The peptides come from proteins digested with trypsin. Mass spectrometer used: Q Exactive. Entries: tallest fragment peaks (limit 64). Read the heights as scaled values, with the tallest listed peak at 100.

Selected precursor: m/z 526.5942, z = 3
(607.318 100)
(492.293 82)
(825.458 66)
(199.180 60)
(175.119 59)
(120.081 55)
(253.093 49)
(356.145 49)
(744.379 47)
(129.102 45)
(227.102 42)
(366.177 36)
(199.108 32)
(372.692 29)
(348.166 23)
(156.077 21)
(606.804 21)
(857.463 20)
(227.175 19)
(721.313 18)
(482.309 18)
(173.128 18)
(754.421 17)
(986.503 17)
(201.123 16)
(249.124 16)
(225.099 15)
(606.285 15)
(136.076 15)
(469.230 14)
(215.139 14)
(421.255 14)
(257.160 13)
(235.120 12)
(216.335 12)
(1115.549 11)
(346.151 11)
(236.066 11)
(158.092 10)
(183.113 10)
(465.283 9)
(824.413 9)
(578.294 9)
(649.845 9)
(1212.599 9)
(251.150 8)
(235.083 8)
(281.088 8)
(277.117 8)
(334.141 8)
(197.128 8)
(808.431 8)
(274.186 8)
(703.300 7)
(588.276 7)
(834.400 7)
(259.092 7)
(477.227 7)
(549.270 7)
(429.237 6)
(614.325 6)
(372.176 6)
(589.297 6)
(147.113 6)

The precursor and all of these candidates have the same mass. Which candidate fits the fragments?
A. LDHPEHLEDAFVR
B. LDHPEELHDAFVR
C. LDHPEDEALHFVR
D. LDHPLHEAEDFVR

LDHPEELHDAFVR, labeled B.

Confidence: 99%
Fragment assignments: {"607.318": "y(5)", "492.293": "y(4)", "175.119": "y(1)", "120.081": "immonium F", "253.093": "int DH", "356.145": "int PEE", "744.379": "y(6)", "227.102": "int PE", "366.177": "b(3)", "199.108": "int PE-CO", "372.692": "y(6)++", "348.166": "b(3)-H2O", "606.804": "y(10)++", "857.463": "y(7)", "721.313": "b(6)", "986.503": "y(8)", "201.123": "a(2)", "225.099": "int DH-CO", "606.285": "int PEELH", "469.230": "int PEEL", "421.255": "y(3)", "257.160": "y(2)-NH3", "235.120": "int HP", "1115.549": "y(9)", "158.092": "y(1)-NH3", "1212.599": "y(10)", "251.150": "int LH", "334.141": "int DAF", "274.186": "y(2)", "703.300": "b(6)-H2O", "834.400": "b(7)", "259.092": "int EE", "477.227": "b(8)-H2O++", "549.270": "y(9)-H2O++", "429.237": "y(7)++", "372.176": "int EEL"}